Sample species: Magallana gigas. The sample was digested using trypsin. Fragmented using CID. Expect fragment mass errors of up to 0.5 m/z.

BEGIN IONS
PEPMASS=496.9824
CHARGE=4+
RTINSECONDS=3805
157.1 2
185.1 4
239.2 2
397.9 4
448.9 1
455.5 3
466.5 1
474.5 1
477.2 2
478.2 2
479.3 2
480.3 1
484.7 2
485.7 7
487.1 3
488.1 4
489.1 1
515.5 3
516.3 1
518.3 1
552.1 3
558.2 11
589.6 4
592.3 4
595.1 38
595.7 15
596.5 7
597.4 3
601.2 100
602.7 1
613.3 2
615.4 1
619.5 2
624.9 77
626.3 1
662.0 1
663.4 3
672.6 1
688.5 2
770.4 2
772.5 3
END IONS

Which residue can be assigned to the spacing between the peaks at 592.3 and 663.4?
Subtraction gives 71.1, which matches the residue mass of alanine (A) (71.0).

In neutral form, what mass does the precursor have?
First m/z − 1.00728, then × 4: 1983.900 Da.

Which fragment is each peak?
157.1 (a2); 185.1 (b2); 397.9 (y7++); 455.5 (y8++); 515.5 (y13+++); 558.2 (y14+++); 592.3 (y5); 601.2 (y15+++); 624.9 (y16+++); 663.4 (y6); 772.5 (y13++)

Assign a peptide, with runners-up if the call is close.
LAEQAERYDDMADAMKK
Posterior probability: 99%

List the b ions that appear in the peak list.
b2.

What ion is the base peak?
m/z: 601.2 | Ion: y15+++ | Description: the last 15 residues (EQAERYDDMADAMKK), charge 3+